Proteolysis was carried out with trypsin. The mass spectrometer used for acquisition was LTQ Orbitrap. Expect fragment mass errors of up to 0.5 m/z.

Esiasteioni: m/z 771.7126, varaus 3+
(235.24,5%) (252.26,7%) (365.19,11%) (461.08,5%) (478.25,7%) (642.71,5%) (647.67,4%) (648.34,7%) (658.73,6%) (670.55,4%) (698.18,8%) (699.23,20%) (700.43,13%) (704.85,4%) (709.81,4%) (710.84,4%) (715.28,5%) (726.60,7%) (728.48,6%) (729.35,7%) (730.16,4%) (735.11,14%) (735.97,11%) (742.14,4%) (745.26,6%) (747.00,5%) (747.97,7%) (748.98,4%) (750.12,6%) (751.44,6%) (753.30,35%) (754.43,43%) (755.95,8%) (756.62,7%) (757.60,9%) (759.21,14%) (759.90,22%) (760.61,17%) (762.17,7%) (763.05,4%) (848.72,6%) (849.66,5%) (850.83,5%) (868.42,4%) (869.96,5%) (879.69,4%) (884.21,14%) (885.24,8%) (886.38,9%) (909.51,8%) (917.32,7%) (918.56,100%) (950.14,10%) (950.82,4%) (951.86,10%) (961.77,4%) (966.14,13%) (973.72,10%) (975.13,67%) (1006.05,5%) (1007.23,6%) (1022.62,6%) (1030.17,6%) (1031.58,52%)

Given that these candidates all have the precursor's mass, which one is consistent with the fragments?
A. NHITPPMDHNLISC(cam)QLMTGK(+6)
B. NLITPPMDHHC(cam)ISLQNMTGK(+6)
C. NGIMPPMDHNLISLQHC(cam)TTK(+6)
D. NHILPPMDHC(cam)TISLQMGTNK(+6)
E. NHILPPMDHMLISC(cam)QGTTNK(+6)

D, peptide NHILPPMDHC(cam)TISLQMGTNK(+6).

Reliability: 99%
Fragment matches: 884.21 y8, 698.18 y12++, 755.95 y13++, 869.96 y15++, 975.13 y17++, 1031.58 y18++, 252.26 b2, 365.19 b3, 478.25 b4, 759.21 b13++, 973.72 b17++, 966.14 y17-H2O++, 918.56 y16++ or b8, 885.24 y8 13C